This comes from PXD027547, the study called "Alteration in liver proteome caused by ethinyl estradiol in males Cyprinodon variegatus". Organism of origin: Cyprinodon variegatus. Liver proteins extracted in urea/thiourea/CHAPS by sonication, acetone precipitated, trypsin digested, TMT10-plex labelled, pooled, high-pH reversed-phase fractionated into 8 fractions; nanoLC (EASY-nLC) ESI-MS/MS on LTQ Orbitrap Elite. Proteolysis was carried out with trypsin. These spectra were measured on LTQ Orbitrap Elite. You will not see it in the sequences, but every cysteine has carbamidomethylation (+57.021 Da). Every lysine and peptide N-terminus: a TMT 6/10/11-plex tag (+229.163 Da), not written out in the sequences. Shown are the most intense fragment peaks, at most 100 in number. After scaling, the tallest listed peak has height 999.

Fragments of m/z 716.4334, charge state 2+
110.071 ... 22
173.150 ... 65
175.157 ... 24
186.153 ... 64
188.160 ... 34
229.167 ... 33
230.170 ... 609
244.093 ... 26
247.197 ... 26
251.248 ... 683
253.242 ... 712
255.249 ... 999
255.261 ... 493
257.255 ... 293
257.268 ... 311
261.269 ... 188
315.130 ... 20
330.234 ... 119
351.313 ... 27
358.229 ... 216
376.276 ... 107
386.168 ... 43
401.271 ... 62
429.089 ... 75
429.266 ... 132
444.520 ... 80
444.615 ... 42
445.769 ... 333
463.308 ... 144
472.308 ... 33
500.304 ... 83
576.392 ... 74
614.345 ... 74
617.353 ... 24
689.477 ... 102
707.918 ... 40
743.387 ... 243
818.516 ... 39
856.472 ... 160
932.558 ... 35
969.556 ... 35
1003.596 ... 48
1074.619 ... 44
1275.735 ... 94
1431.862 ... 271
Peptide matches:
* QAANELLSK (99%)
Mods: only the fixed ones | Theoretical neutral mass: 1430.8499 Da | Mass error: +1.7 ppm | Share of listed intensity explained: 36% | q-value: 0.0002 | From protein: Spectrin beta chain (A0A3Q2GIH4) | Position in protein: 1173-1181 | Species: Cyprinodon variegatus | Neutral mass: 1430.852 Da
Ions assigned:
  230.170 whole tag
  315.130 int. ANE
  330.234 a1
  358.229 b1
  376.276 y1
  386.168 int. AANE
  401.271 a2
  429.266 b2
  463.308 y2
  472.308 a3
  500.304 b3
  576.392 y3
  614.345 b4
  689.477 y4
  707.918 precursor-NH3 2+
  743.387 b5
  818.516 y5
  856.472 b6
  932.558 y6
  969.556 b7
  1003.596 y7
  1431.862 precursor